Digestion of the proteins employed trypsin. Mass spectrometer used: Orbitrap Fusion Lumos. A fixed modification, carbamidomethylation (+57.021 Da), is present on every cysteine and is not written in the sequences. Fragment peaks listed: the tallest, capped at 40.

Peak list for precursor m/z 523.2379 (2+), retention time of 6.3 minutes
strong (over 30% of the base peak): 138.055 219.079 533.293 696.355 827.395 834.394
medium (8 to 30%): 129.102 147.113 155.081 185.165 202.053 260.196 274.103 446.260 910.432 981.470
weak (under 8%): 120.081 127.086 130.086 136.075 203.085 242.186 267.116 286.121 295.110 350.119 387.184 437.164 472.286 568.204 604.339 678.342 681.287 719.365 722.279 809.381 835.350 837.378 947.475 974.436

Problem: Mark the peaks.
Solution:
y1 +K 147.11
y2 +L 260.20
y4 +GE 446.26
y5 +S 533.29
y6 +Y 696.36
y7 +M 827.40
y8 +M[Oxidation] 974.44
b2 +AM[Oxidation] 219.08
b3 +M 350.12
y1-H2O 129.10
y1-NH3 130.09
y2-H2O 242.19
y6-H2O 678.34
y7-H2O 809.38
y8-CH4SO 910.43
b2-CH4SO 155.08
b3-CH4SO 286.12
b7-CH4SO 722.28
int. MY-CO 267.12
int. SGE 274.10
int. MY 295.11
int. SGEL 387.18
int. YSGE 437.16
imm Y 136.08

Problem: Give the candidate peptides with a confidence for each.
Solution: AM[Oxidation]MYSGELK
How sure: probable
Other contenders: SMMYSGELK [unlikely]
The fragments do not clearly separate these candidates.

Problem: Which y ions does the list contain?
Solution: y1, y2, y4, y5, y6, y7 and y8.